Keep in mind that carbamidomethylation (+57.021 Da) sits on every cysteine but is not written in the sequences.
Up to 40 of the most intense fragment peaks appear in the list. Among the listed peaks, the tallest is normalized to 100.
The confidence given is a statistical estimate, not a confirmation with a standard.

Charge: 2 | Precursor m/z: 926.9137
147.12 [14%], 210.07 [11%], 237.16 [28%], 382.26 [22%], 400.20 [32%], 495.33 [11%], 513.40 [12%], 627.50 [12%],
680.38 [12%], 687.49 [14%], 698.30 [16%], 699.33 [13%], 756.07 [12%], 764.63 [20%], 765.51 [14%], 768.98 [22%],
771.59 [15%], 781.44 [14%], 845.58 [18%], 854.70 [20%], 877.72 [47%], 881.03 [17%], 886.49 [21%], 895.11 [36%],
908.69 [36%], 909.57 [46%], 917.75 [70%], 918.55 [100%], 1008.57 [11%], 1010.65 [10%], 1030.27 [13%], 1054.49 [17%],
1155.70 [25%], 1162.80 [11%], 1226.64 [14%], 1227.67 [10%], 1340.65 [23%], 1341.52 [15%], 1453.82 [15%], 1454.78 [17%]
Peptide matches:
#1 [Acetyl]-GHYLNATAGTCEEM[Oxidation]IK (uncertain)
#2 [Acetyl]-GHYLNATAGTCEEM[Oxidation]LK (uncertain)
Mass alone cannot separate the I and L versions.
Measured neutral mass: 1851.813 Da
Peak annotations (first sequence): y1+ (147.12) | b2+ (237.16) | b3-H2O+ (382.26) | b3+ (400.20) | b4-H2O+ (495.33) | b4+ (513.40) | b5+ (627.50) | b6-H2O+ (680.38) | b6+ (698.30) | b7-H2O+ (781.44) | y15++ (877.72) | b9-H2O+ (909.57) | precursor-H2O++ (917.75) | y9+ (1054.49) | y10+ (1155.70) | y11+ (1226.64) | y11+ isotope (1227.67) | y12+ (1340.65) | y12+ isotope (1341.52) | y13+ (1453.82)

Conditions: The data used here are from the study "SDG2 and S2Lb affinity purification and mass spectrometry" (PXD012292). Species of origin: Arabidopsis thaliana. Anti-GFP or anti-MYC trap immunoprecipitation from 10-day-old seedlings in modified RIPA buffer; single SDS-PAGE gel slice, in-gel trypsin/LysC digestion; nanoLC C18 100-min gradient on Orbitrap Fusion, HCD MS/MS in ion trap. Peptides were generated by digestion with trypsin. The experiment used Orbitrap Fusion as its mass spectrometer. MS2 resolution: low (0.5 m/z tolerance).